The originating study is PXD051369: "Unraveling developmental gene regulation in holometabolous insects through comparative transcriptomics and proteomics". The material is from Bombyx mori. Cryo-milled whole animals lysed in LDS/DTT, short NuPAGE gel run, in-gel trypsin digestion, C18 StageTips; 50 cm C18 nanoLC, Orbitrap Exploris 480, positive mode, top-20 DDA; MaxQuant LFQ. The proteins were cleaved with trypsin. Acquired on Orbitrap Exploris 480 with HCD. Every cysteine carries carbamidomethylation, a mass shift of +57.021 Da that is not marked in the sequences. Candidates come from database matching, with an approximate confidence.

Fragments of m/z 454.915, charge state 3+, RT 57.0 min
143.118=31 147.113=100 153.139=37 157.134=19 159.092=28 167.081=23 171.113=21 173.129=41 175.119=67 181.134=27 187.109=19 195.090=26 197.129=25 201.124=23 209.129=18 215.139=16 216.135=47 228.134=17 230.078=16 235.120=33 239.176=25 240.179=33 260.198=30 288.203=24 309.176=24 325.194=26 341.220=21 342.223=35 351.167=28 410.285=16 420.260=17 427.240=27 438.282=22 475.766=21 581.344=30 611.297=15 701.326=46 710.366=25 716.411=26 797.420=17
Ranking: {"QNAVPHAAQWLK": "good"}
Mods: none; Chemical formula: C62H95N19O16; Bonds covered: 5 of 11
Peak labels: y1 at 147.113, y2 at 260.198, y6 at 716.411, y7^2+ at 427.240, y8^2+ at 475.766, immonium W at 159.092